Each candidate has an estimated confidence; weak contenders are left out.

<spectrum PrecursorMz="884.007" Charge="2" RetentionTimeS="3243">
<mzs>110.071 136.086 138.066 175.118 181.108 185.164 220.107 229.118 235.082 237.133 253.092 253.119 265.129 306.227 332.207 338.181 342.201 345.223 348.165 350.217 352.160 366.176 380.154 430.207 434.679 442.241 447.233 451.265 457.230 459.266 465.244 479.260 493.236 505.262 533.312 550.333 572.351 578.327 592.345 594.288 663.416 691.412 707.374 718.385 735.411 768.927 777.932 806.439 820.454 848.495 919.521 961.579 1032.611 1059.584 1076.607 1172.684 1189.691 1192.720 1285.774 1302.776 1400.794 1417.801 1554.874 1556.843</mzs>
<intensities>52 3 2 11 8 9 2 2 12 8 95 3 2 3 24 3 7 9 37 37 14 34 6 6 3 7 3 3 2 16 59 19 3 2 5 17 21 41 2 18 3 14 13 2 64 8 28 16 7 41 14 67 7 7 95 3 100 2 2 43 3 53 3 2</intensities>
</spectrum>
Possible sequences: {"LVHDIIDLIYLNGLR": "99%"}
Modifications: none
Bonds covered: 12 of 14
Source protein: Probable tubulin polyglutamylase TTLL2 (TTLL2, Q9BWV7)
Protein positions: 407-421
Protein's organism: Homo sapiens
Residues the ladder does not order: L1-V2, G13-L14
Peak identities: 175.118 [y1], 345.223 [y3], 459.266 [y4], 572.351 [y5], 735.411 [y6], 848.495 [y7], 961.579 [y8], 1076.607 [y9], 1189.691 [y10], 1302.776 [y11], 1417.801 [y12], 777.932 [y13^2], 350.217 [b3], 465.244 [b4], 578.327 [b5], 691.412 [b6], 806.439 [b7], 919.521 [b8], 1032.611 [b9], 442.241 [y4-17], 718.385 [y6-17], 1059.584 [y9-17], 768.927 [y13-18^2], 332.207 [b3-18], 447.233 [b4-18], 185.164 [a2], 550.333 [a5], 663.416 [a6], 229.118 [int DI], 237.133 [int VH], 253.092 [int HD], 342.201 [int DII], 352.160 [int VHD], 366.176 [int HDI], 457.230 [int DIID], 479.260 [int HDII], 505.262 [int DLIY], 110.071 [imm. H]

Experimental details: Species sampled: Homo sapiens. Digestion protease: trypsin. Fragmentation used: HCD.